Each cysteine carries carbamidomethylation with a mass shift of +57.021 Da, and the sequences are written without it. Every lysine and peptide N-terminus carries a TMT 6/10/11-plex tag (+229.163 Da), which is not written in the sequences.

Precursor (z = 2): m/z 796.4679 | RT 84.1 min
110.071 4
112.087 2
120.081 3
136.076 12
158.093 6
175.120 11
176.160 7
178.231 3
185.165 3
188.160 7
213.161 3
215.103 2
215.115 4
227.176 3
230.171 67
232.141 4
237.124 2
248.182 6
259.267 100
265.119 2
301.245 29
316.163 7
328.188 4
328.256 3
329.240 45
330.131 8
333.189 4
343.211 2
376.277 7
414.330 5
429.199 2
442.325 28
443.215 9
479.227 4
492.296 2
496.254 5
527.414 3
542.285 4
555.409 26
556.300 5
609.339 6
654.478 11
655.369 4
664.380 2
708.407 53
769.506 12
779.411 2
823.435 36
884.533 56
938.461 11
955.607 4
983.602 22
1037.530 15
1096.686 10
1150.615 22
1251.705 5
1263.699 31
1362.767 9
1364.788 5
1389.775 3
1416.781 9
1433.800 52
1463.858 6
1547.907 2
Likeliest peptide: VILVDDVLYTGR, probability 0.99
PTMs: only the fixed ones
Chemical formula: C70[13C]4H123N16[15N]O21
Monoisotopic mass: 1590.9184 Da
Matched intensity: 70%
Cleavages seen: 11 of 11
Protein: Bifunctional protein PyrR (pyrR, P39765)
Protein's organism: Bacillus subtilis
Neutral mass: 1590.921 Da
Order taken from the database: none
Peaks accounted for: imm. R-NH3 = 112.087 | imm. Y = 136.076 | y1-NH3 = 158.093 | y1 = 175.120 | int. LV-CO = 185.165 | int. LV = 213.161 | int. VD = 215.103 | y2-NH3 = 215.115 | int. IL = 227.176 | intact tag = 230.171 | y2 = 232.141 | int. YT-CO = 237.124 | int. YT = 265.119 | a1 = 301.245 | y3-NH3 = 316.163 | int. LVD = 328.188 | b1 = 329.240 | int. VDD = 330.131 | y3 = 333.189 | a2 = 414.330 | int. VDDV = 429.199 | b2 = 442.325 | int. LVDD = 443.215 | y4-NH3 = 479.227 | y4 = 496.254 | a3 = 527.414 | b3 = 555.409 | y5 = 609.339 | b4 = 654.478 | y6 = 708.407 | b5 = 769.506 | y7 = 823.435 | b6 = 884.533 | y8 = 938.461 | a7 = 955.607 | b7 = 983.602 | y9 = 1037.530 | b8 = 1096.686 | y10 = 1150.615 | y11 = 1263.699

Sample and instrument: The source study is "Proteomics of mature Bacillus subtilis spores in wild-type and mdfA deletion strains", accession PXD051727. Taxon: Bacillus subtilis PY79. Sample details: strain: PY79; material: mature spores; extract: high pH reversed-phase peptide fraction; fraction: 4. Proteolysis: trypsin. Acquired on Orbitrap Fusion.